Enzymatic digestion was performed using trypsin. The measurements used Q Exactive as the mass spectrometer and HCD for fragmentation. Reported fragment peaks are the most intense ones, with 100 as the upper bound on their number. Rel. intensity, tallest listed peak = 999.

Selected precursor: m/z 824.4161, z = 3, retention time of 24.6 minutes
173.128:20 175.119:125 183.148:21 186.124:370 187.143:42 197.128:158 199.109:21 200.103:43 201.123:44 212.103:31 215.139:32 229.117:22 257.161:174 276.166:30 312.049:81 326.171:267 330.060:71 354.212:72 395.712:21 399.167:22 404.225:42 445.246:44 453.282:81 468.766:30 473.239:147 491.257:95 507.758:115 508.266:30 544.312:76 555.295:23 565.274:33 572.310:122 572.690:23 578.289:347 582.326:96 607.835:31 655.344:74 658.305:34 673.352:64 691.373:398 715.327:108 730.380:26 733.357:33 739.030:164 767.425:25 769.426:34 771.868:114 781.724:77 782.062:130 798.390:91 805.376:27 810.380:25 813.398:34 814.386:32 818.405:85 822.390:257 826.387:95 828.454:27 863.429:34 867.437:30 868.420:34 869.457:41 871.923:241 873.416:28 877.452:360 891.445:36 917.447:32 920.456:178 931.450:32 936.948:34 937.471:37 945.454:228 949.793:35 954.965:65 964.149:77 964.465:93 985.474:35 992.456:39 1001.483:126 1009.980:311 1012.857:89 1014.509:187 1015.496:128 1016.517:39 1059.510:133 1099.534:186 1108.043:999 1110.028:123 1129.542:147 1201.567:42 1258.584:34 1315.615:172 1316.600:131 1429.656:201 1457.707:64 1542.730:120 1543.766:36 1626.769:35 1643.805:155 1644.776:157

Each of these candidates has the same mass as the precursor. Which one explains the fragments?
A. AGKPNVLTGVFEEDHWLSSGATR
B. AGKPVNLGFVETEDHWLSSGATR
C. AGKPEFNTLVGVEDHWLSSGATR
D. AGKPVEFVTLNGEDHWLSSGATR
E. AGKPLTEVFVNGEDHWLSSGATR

The answer is D.

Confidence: 0.99
Peak labels: 175.12: y1, 276.17: y2, 404.23: y4, 491.26: y5, 578.29: y6, 691.37: y7, 877.45: y8, 1014.51: y9, 507.76: y9 2+, 1129.54: y10, 565.27: y10 2+, 1258.58: y11, 1315.62: y12, 658.31: y12 2+, 1429.66: y13, 715.33: y13 2+, 1542.73: y14, 771.87: y14 2+, 822.39: y15 2+, 871.92: y16 2+, 945.45: y17 2+, 1009.98: y18 2+, 1059.51: y19 2+, 1108.04: y20 2+, 739.03: y20 3+, 781.72: y21 3+, 257.16: b3, 354.21: b4, 453.28: b5, 582.33: b6, 828.45: b8, 1457.71: b14, 1626.77: y15-NH3, 936.95: y17-NH3 2+, 1099.53: y20-NH3 2+, 818.41: parent-H2O 3+, 173.13: int VT-CO, 186.12: int GK, 187.14: int TL-CO, 197.13: int PV, 201.12: int VT, 215.14: int TL, 229.12: int VE, 326.17: int PVE, 473.24: int PVEF, 572.31: int PVEFV, 673.35: int PVEFVT, 782.06: y21 3+ M+1